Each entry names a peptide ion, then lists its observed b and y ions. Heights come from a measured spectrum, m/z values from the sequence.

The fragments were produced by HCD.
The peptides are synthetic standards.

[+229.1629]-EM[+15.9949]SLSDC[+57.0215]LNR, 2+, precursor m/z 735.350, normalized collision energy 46
175.119 (100%) (y1)
289.162 (13%) (y2)
359.213 (56%) (b1)
402.246 (12%) (y3)
506.248 (4%) (b2)
562.277 (86%) (y4)
593.280 (10%) (b3)
677.304 (9%) (y5)
706.364 (4%) (b4)
764.336 (6%) (y6)
793.396 (3%) (b5)
877.420 (24%) (y7)
908.423 (4%) (b6)
964.452 (14%) (y8)

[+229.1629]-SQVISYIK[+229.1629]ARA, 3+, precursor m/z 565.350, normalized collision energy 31
317.193 (15%) (y3)
445.261 (35%) (b2)
475.803 (10%) (y6²⁺)
519.319 (10%) (y7²⁺)
544.329 (65%) (b3)
575.861 (15%) (y8²⁺)
625.395 (20%) (y9²⁺)
657.413 (100%) (b4)
674.451 (10%) (y4)
689.424 (60%) (y10²⁺)
724.948 (15%) (b9²⁺)
744.445 (20%) (b5)
787.535 (5%) (y5)
907.509 (10%) (b6)
1020.593 (10%) (b7)
1037.630 (15%) (y7)

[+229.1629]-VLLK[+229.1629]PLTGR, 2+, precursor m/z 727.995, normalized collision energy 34
175.119 (25%) (y1)
232.140 (6%) (y2)
329.239 (77%) (b1)
333.188 (5%) (y3)
442.323 (52%) (b2)
456.836 (21%) (b4²⁺)
543.325 (61%) (y5)
555.407 (29%) (b3)
561.904 (12%) (b6²⁺)
563.879 (37%) (y8²⁺)
612.428 (21%) (b7²⁺)
640.939 (5%) (b8²⁺)
900.583 (35%) (y6)
912.665 (48%) (b4)
1013.667 (53%) (y7)
1126.751 (100%) (y8)
1280.871 (22%) (b8)

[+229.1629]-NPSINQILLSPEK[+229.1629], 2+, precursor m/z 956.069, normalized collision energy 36
344.213 (83%) (b1)
376.276 (58%) (y1)
441.266 (8%) (b2)
505.318 (5%) (y2)
528.298 (32%) (b3)
602.371 (100%) (y3)
641.382 (22%) (b4)
689.403 (70%) (y4)
755.425 (20%) (b5)
784.466 (3%) (y12²⁺)
802.487 (32%) (y5)
883.484 (42%) (b6)
915.571 (38%) (y6)
996.568 (32%) (b7)
1028.655 (13%) (y7)
1109.652 (30%) (b8)
1156.714 (6%) (y8)
1222.736 (18%) (b9)
1270.757 (11%) (y9)
1309.768 (11%) (b10)
1383.841 (3%) (y10)
1470.873 (2%) (y11)
1567.926 (10%) (y12)

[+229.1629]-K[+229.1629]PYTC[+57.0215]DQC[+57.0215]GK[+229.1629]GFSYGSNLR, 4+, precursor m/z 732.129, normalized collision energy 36
175.119 (64%) (y1)
288.203 (8%) (y2)
294.218 (63%) (b1²⁺)
342.744 (6%) (b2²⁺)
402.246 (5%) (y3)
424.276 (14%) (b3²⁺)
474.800 (17%) (b4²⁺)
489.278 (4%) (y4)
546.299 (16%) (y5)
554.815 (8%) (b5²⁺)
587.428 (41%) (b1)
612.328 (100%) (b6²⁺)
642.678 (11%) (b10³⁺)
661.685 (11%) (b11³⁺)
676.358 (16%) (b7²⁺)
679.375 (14%) (y10²⁺)
707.886 (16%) (y11²⁺)
709.363 (20%) (y6)
739.718 (6%) (b13³⁺)
756.373 (7%) (b8²⁺)
780.363 (9%) (y18³⁺)
787.901 (18%) (y12²⁺)
794.073 (8%) (b14³⁺)
796.395 (21%) (y7)
813.080 (5%) (b15³⁺)
842.090 (6%) (b16³⁺)
851.930 (58%) (y13²⁺)
880.105 (14%) (b17³⁺)
909.444 (26%) (y14²⁺)
917.799 (25%) (b18³⁺)
943.463 (16%) (y8)
989.459 (25%) (y15²⁺)
1000.485 (35%) (y9)
1039.983 (24%) (y16²⁺)
1121.515 (8%) (y17²⁺)
1170.041 (66%) (y18²⁺)
1223.649 (7%) (b6)